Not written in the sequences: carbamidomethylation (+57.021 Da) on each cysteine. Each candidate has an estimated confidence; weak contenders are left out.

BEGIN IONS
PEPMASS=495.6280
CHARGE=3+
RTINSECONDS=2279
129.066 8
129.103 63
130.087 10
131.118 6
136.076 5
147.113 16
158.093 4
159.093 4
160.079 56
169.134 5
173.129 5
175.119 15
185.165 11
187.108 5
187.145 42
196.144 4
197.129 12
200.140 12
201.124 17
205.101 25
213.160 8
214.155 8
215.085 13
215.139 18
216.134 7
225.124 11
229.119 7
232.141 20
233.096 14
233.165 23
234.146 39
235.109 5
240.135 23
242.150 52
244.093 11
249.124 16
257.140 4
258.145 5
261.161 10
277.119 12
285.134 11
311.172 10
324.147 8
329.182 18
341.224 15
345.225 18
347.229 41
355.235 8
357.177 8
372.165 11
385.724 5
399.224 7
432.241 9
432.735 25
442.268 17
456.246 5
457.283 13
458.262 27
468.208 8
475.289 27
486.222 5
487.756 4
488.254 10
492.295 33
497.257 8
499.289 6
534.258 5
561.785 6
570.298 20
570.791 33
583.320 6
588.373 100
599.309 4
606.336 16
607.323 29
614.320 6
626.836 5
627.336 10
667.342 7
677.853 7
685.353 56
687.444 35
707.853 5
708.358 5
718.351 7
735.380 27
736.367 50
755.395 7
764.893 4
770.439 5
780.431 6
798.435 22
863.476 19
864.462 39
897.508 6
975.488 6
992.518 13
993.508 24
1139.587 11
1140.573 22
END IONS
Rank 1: AKEIGADLVLQISK
Confidence: 99%
Calculated monoisotopic mass: 1483.8610 Da
Mass error: +0.8 ppm
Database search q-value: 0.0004
Protein's organism: Homo sapiens
Neutral mass: 1483.862 Da
Marked peaks:
mz,ion
129.103,y1-18
130.087,y1-17
147.113,y1
200.140,b2
216.134,y2-18
234.146,y2
242.150,internal IGA
244.093,internal GAD
311.172,b3-18
329.182,b3
347.229,y3
355.235,internal LQI
357.177,internal IGAD
399.224,internal ADLV
442.268,b4
457.283,y4-18
458.262,y4-17
475.289,y4
499.289,b5
588.373,y5
667.342,b7-18
685.353,b7
687.444,y6
770.439,a8
780.431,b8-18
798.435,b8
897.508,b9
Probable co-eluting peptide: MTIFEKENFIGR/3 at m/z 495.59, with y1 175.119, y2 232.141, b2 233.096, y3 345.225, y4 492.295, y5 606.336, y6 735.380, y7 863.476, y8 992.518, y9 1139.587

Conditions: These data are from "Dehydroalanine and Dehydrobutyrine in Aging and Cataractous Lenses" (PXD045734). Sample origin: Homo sapiens. Sample conditions: material: lens fiber cells; extract: urea-soluble fraction. Proteins were proteolysed with trypsin. Setup: Q Exactive, HCD.